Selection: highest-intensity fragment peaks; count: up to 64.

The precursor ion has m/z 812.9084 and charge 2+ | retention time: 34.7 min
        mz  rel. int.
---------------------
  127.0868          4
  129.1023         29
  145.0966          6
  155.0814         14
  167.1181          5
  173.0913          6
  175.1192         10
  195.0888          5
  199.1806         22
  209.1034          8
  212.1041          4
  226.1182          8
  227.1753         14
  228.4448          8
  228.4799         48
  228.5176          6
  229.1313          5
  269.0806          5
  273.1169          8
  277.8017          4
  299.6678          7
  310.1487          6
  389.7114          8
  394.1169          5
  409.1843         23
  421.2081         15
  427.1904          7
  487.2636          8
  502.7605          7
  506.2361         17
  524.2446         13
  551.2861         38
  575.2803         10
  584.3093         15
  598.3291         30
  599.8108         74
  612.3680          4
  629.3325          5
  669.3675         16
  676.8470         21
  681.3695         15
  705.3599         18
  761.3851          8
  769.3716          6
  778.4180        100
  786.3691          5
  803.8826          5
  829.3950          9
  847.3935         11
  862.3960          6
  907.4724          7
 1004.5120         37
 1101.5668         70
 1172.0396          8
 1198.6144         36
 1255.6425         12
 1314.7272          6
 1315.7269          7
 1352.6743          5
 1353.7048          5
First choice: SGAGPGPPPEPPPPSQR - firm
Mass error: +1.1 ppm; Matched intensity: 68%; Bonds covered: 12 of 16; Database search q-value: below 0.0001; Source protein: Zinc finger protein 219 (ZNF219, Q9P2Y4); Location: 554-570; Species: Homo sapiens; Measured neutral mass: 1623.802 Da
Ions assigned:
- 127.0868: GP-CO internal
- 155.0814: GP internal
- 175.1192: y1
- 212.1041: GPG internal
- 226.1182: AGP internal
- 273.1169: b4
- 409.1843: b6-H2O
- 421.2081: PPPE internal
- 427.1904: b6
- 487.2636: y4
- 502.7605: y9 2+
- 506.2361: b7-H2O
- 524.2446: b7
- 551.2861: y10 2+
- 575.2803: PGPPPE internal
- 584.3093: y5
- 599.8108: y11 2+
- 676.8470: y13 2+
- 681.3695: y6
- 705.3599: y14 2+
- 761.3851: y7-NH3
- 778.4180: y7
- 829.3950: b10-H2O
- 847.3935: b10
- 907.4724: y8
- 1004.5120: y9
- 1101.5668: y10
- 1198.6144: y11
- 1255.6425: y12
- 1352.6743: y13

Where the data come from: The sample comes from Homo sapiens. Sample details: strain: HEK-293T; material: nuclear extract; extract: mNeonGreen-Trap immunoprecipitation. The enzyme used for digestion was trypsin. Note that the data were acquired on Orbitrap Exploris 480 with HCD fragmentation.